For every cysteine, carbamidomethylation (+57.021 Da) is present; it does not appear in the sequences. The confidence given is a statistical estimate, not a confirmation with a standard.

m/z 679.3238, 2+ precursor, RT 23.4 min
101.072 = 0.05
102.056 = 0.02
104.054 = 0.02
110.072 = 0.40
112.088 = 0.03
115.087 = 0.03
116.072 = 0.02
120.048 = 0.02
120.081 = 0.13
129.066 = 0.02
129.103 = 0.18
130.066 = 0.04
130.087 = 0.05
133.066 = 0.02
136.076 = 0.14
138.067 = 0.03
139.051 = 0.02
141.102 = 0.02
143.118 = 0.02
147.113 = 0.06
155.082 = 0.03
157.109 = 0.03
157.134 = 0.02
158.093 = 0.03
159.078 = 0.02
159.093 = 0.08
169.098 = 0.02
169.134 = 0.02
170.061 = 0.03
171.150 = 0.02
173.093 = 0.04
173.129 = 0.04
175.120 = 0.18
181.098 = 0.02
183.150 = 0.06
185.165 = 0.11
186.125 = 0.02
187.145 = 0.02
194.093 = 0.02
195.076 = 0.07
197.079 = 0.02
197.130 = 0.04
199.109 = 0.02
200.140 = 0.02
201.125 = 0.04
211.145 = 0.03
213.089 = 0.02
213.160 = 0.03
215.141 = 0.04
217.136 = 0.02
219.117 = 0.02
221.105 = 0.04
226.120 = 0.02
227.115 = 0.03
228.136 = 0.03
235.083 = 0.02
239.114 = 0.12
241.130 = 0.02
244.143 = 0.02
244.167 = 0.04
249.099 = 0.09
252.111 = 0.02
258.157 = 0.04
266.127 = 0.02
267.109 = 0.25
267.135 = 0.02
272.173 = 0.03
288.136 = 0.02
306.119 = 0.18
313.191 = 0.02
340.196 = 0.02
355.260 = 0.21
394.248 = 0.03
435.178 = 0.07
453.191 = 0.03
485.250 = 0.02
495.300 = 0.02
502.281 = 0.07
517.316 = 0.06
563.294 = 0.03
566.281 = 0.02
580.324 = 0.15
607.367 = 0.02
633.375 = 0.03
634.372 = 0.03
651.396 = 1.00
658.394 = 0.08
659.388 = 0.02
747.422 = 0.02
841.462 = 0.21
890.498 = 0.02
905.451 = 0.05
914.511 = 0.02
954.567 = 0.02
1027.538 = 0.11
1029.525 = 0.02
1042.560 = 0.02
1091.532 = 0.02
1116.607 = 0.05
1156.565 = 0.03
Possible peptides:
1. HEWPIEPFM[+15.9949]R: very likely
Mods: oxidation on M9 | Elemental formula: C63H88N16O16S | Monoisotopic mass: 1356.6285 Da | Mass error: +3.4 ppm | Cleavages seen: 4 of 9 | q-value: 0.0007 | Source protein: Plastocyanin-like domain-containing protein (NITMOv2_3660, A0A0K2GHG0) | Organism: Nitrospira moscoviensis | Observed mass: 1356.633 Da | Stretches of unproven order: H1-E2, P4-E6, P7-M9
Fragment annotation: 102.056 E immonium; 104.054 M immonium; 110.072 H immonium; 112.088 R-NH3 immonium; 120.081 F immonium; 157.109 y1-H2O; 158.093 y1-NH3; 159.093 W immonium; 175.120 y1; 239.114 a2; 249.099 b2-H2O; 258.157 y2-CH4SO; 267.109 b2; 435.178 b3-H2O; 453.191 b3; 502.281 y4-CH4SO; 566.281 y4; 841.462 y7-CH4SO; 905.451 y7; 1027.538 y8-CH4SO; 1091.532 y8

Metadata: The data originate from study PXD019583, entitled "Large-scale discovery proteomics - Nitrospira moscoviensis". The biological source of the sample is Nitrospira moscoviensis. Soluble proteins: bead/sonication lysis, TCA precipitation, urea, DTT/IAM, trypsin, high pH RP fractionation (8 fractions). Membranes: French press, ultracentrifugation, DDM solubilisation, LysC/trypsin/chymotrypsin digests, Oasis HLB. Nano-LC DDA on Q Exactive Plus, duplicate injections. Sample conditions: strain: M-1; genome: NZ_CP011801.1; material: cells; medium: NOB mineral salts medium with nitrite; setting: membrane bioreactor, steady state; extract: membrane protein fraction (DDM solubilised). The protease used was trypsin.